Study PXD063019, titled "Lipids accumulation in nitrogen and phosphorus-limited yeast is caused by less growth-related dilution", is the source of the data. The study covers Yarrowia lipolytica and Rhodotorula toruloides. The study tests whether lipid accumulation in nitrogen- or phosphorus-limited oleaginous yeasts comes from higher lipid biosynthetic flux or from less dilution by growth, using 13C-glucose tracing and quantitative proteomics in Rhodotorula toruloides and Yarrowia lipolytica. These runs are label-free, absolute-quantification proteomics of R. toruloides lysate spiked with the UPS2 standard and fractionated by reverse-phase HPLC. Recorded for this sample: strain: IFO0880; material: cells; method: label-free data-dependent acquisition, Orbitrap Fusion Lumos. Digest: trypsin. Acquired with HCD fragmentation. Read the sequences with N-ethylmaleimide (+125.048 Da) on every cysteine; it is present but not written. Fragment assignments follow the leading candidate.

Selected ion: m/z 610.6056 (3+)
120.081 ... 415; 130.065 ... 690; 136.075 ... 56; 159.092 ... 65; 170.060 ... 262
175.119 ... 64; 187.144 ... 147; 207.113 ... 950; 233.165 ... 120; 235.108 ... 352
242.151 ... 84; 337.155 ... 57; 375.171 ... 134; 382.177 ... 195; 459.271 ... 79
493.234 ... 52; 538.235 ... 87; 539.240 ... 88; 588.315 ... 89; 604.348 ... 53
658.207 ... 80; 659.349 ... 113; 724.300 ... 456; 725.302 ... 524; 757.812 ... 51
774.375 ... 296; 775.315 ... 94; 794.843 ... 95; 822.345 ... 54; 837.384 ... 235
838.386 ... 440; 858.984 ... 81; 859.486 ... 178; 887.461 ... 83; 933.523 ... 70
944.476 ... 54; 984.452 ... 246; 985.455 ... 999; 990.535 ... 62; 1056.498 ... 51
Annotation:
mz,ion
136.075,imm. Y
159.092,imm. W
175.119,y1
242.151,b2
459.271,y4
588.315,y5
658.207,b5
659.349,y6
774.375,y7
794.843,y13++
887.461,y8
Likeliest peptide: IQAEYVWIDAENGLR, carrying an iron(III) ion in place of three protons (+52.911 Da) at an undetermined site
Chance of being right: 0.40